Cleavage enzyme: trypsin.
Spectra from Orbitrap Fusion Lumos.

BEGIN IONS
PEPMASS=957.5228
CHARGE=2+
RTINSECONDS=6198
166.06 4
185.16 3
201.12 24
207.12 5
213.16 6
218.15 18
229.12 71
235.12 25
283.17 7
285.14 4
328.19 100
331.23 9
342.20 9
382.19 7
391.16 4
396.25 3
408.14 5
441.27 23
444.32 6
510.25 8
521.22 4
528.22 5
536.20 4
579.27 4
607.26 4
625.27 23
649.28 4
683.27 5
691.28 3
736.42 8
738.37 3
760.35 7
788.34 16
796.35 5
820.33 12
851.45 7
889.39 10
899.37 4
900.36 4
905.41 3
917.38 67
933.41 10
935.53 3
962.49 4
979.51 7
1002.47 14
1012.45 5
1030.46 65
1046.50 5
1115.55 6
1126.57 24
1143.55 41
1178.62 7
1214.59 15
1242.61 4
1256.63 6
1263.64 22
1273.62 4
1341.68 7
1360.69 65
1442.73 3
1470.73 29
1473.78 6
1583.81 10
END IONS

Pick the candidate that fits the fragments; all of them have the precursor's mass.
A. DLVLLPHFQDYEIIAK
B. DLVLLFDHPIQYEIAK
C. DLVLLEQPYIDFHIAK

(A)
Matching the b and y ions to the spectrum gives 18 for A, 8 for B and 8 for C.

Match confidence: almost certain
Peak annotations: b3 328.19, b2 229.12, y11 1360.69, b12 1470.73, internal-PH 235.12, y9 1126.57, a2 201.12, b4 441.27, internal-PHFQD 625.27, y10 1263.64, y2 218.15, internal-PHFQDY 788.34, b13 1583.81, y3 331.23, y6 736.42, internal-PHFQ 510.25, b10 1178.62, y7 851.45, y8 979.51, internal-PHF 382.19, b11 1341.68, internal-LV 213.16, y12 1473.78, y4 444.32, internal-HFQD 528.22, internal-PH-CO 207.12, internal-DYE 408.14, internal-QDYE 536.20, internal-HF 285.14, y8-NH3 962.49, internal-DYEI 521.22, internal-FQD 391.16, internal-LV-CO 185.16, a12 1442.73, b8 935.53